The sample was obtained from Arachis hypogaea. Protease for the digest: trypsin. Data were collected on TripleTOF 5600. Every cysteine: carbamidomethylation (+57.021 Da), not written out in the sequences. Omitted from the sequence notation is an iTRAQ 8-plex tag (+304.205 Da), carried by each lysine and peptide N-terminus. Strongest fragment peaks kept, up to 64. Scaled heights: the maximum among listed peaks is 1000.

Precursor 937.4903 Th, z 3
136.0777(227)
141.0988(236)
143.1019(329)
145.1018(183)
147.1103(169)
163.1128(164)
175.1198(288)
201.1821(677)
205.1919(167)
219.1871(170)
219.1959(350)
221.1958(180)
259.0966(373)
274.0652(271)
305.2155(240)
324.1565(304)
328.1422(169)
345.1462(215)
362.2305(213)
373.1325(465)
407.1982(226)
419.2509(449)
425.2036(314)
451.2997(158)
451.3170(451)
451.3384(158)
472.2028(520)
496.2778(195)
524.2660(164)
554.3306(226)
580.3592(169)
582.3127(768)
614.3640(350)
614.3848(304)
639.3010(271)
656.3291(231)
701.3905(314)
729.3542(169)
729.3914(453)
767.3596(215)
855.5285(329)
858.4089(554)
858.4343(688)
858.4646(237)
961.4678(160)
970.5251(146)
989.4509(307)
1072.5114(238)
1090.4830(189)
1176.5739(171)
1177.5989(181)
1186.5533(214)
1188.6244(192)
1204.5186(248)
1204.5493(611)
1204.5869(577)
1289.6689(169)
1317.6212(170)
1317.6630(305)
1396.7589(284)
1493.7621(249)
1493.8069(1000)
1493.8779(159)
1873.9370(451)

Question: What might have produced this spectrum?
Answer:
1. GGYFEMTNIPPETVDQIYK (confident, 99%)

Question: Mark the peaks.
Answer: {"immonium Y": 136.0777, "int(PPE)": 324.1565, "b1": 362.2305, "b2": 419.2509, "int(PPET)": 425.2036, "y1": 451.3170, "int(PPETV)": 524.2660, "a3": 554.3306, "b3": 582.3127, "y2": 614.3848, "int(PPETVD)": 639.3010, "a4": 701.3905, "b4": 729.3914, "y4": 855.5285, "b5": 858.4343, "a6": 961.4678, "b6": 989.4509, "b7-H2O": 1072.5114, "b8-H2O": 1186.5533, "b8": 1204.5493, "b9": 1317.6630, "y9": 1396.7589, "b11-H2O": 1493.7621, "y10": 1493.8069}